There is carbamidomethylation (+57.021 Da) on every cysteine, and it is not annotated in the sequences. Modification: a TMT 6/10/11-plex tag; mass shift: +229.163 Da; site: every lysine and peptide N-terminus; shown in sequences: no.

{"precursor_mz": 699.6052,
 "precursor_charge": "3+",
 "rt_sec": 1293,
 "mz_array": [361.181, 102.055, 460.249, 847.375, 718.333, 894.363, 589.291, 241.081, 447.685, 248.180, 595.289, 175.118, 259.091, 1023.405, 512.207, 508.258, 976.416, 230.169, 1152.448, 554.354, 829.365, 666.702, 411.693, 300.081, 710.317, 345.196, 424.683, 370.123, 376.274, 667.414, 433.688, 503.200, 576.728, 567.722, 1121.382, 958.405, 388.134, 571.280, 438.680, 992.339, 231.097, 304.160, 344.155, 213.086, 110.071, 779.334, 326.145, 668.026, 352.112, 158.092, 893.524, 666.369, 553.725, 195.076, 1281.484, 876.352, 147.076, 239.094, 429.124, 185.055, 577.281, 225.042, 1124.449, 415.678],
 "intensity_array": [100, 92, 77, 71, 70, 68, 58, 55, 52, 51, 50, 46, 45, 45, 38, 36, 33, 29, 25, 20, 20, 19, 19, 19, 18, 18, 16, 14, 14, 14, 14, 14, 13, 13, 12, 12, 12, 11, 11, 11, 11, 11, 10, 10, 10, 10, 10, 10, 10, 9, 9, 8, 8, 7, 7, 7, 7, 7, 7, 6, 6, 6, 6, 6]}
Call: DYSDS[+79.9663]DEEEEEVGER [near certain, 99%]
Chemical formula: C78[13C]4H123N19[15N]O42P; Calculated monoisotopic mass: 2095.7946 Da; Mass error: -0.4 ppm; Share of listed intensity explained: 71%; Backbone bonds with an ion: 13 of 14; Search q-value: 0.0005; Organism: Danio rerio; Precursor neutral mass: 2095.794 Da; Order not shown by the fragments: S5-D6
Explained peaks:
- 102.055: imm. E
- 158.092: y1-NH3
- 175.118: y1
- 230.169: tag ion
- 231.097: int(EE-CO)
- 241.081: int(EE-H2O)
- 259.091: int(EE)
- 304.160: y2
- 344.155: y3-NH3
- 345.196: b1
- 361.181: y3
- 370.123: int(EEE-H2O)
- 388.134: int(EEE)
- 415.678: y7-NH3^2
- 460.249: y4
- 508.258: b2
- 571.280: y5-H2O
- 577.281: b3-H2O
- 589.291: y5
- 595.289: b3
- 710.317: b4
- 718.333: y6
- 779.334: b5-H3PO4
- 829.365: y7-H2O
- 847.375: y7
- 894.363: b6-H3PO4
- 958.405: y8-H2O
- 976.416: y8
- 992.339: b6
- 1023.405: b7-H3PO4
- 1121.382: b7
- 1152.448: b8-H3PO4
- 1281.484: b9-H3PO4

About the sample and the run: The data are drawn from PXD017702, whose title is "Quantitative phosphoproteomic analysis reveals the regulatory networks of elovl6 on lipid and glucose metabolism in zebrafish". Species: Danio rerio. The sample: material: liver; extract: IMAC phosphopeptide enrichment; tmt mix: wild type and elovl6 knockout livers. Digestion of the proteins employed trypsin. Precursors were fragmented using HCD; instrument: Q Exactive Plus.